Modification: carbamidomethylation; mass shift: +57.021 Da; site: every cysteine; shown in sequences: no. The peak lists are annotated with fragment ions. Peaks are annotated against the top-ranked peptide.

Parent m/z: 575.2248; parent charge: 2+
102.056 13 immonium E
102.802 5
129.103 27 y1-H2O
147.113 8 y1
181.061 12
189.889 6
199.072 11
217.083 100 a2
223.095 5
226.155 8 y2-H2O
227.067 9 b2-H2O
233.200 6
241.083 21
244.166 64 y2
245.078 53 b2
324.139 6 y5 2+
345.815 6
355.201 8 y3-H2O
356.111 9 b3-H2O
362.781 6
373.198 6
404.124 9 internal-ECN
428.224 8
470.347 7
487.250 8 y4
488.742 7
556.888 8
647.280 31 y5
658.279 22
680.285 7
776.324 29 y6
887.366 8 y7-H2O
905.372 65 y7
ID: DEEECNEPK (confidence 0.99)
Calculated monoisotopic mass: 1148.4292 Da

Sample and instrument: Species: Homo sapiens. Proteins were proteolysed with trypsin. Which fragmentation method? HCD.